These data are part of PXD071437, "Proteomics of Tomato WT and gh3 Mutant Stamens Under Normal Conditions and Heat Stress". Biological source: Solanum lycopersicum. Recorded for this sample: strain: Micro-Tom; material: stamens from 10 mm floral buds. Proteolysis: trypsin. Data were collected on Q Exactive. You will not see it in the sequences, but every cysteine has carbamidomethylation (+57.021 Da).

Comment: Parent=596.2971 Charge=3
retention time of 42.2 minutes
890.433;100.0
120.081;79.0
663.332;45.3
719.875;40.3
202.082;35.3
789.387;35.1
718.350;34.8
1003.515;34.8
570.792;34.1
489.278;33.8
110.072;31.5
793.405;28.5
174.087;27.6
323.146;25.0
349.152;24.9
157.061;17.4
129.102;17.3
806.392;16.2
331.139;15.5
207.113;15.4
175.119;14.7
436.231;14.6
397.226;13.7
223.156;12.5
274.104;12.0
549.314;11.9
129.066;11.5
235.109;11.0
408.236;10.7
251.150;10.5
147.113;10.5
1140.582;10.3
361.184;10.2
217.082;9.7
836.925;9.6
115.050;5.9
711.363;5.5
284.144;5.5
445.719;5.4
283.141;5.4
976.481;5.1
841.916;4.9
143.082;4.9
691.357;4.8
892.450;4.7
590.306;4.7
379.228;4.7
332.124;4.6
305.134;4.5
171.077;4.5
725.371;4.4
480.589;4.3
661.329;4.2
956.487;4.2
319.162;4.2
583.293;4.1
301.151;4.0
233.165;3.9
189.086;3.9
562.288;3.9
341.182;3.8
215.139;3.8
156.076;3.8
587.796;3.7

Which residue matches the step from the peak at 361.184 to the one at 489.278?
The match is lysine (K): gap 128.094, residue mass 128.095.

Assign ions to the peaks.
y1 +R: 175.119
y3 +GE: 361.184
y4 +K: 489.278
y6 +GD: 661.329
y7 +G: 718.350
y8 +A: 789.387
y9 +T: 890.433
y9^2+: 445.719
y10 +I: 1003.515
y11 +H: 1140.582
y11^2+: 570.792
y13^2+ +GQ: 663.332
y14^2+ +L: 719.875
y15^2+ +F: 793.405
y16^2+ +S: 836.925
b2 +NS: 202.082
b3 +F: 349.152
y14-17^2+: 711.363
b3-18: 331.139
b3-17: 332.124
b12-18^2+: 583.293
a2: 174.087
internal-GG: 115.050
internal-AG: 129.066
internal-SF-28: 207.113
internal-IT: 215.139
internal-HI-28: 223.156
internal-SF: 235.109
internal-HI: 251.150
internal-GDK: 301.151
internal-GQH: 323.146
internal-LGQH: 436.231
imm(H): 110.072
imm(F): 120.081

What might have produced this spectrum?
{"NSFLGQHITAGGDKGER": "99%"}

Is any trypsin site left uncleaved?
Uncut after K14; total 1.